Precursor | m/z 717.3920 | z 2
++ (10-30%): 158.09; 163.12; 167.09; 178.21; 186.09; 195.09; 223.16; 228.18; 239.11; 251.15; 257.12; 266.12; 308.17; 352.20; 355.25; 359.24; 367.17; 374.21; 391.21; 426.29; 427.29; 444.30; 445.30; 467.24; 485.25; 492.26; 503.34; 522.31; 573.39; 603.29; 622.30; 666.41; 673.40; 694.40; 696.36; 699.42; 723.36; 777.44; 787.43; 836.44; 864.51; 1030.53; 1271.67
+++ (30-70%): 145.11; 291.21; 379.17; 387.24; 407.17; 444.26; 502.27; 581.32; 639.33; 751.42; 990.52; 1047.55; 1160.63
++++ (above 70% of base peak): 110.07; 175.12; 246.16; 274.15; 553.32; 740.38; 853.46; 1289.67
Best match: [+144.1021]-ELGHLTHQQAR, probability 99%
Modified residues: an iTRAQ 4-plex tag on the N-terminus
Theoretical neutral mass: 1432.7657 Da
Mass error: +2.6 ppm
Intensity explained: 73%
Bond coverage: 10 of 10
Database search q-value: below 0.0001
Precursor neutral mass: 1432.769 Da
Residues whose order the peaks leave open: none
Peaks accounted for:
H immonium: 110.07
whole tag: 145.11
y1-NH3: 158.09
int GH-CO: 167.09
y1: 175.12
int GH: 195.09
int HL-CO: 223.16
int TH: 239.11
y2: 246.16
int HL: 251.15
int QQ: 257.12
int HQ: 266.12
b1: 274.15
int LGH: 308.17
int HLT: 352.20
a2: 359.24
int THQ: 367.17
y3: 374.21
b2: 387.24
b3: 444.26
y4-NH3: 485.25
y4: 502.27
a4: 553.32
b4: 581.32
y5-NH3: 622.30
y5: 639.33
a5: 666.41
b5: 694.40
y6-NH3: 723.36
y6: 740.38
b6-H2O: 777.44
y7-NH3: 836.44
y7: 853.46
y8: 990.52
y9-NH3: 1030.53
y9: 1047.55
y10: 1160.63

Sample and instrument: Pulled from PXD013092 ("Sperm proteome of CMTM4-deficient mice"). The sample under study is from Mus musculus. Conditions of this sample: material: sperm; itraq mix: Cmtm4 knockout and wild type. Proteins were subjected to digestion with trypsin. Recorded on Q Exactive.